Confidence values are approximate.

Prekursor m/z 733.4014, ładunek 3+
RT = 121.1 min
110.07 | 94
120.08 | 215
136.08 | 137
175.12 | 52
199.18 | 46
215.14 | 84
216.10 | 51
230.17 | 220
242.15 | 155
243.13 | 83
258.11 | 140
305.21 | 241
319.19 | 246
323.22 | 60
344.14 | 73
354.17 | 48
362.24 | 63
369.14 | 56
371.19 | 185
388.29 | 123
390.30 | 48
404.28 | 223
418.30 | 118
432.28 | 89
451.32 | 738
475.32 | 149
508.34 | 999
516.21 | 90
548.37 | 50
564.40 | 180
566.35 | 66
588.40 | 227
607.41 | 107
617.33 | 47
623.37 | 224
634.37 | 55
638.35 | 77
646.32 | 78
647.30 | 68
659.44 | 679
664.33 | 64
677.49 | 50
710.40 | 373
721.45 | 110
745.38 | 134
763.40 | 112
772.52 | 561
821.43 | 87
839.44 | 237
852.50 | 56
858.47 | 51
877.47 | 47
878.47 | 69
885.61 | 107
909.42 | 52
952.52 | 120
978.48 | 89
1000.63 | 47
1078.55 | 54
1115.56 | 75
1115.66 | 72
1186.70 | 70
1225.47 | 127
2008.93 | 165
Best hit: QSTSFLVLQEILESDGK(+304.21)
Estimated confidence: secure
Monoisotopic mass: 2197.1803 Da | Precursor error: +1.0 ppm | Matched intensity: 42% | Bonds covered: 9 of 16 | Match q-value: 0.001 | Species: Mus musculus | Observed mass: 2197.182 Da
Explained peaks: 451.32: y1, 508.34: y2, 623.37: y3, 710.40: y4, 839.44: y5, 952.52: y6, 216.10: b2, 664.33: b6, 763.40: b7, 821.43: y5-H2O, 646.32: b6-H2O, 647.30: b6-NH3, 745.38: b7-H2O, 858.47: b8-H2O, 1115.56: b10-H2O, 371.19: int LQE, 120.08: imm F, 305.21: cleaved tag

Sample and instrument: Organism of origin: Mus musculus. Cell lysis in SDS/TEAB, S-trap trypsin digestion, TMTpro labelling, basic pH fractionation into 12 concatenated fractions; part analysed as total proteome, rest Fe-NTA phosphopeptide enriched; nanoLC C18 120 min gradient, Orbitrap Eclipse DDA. The sample: material: chondrocytes; extract: total protein (unenriched); fraction: 01. Protease used: trypsin.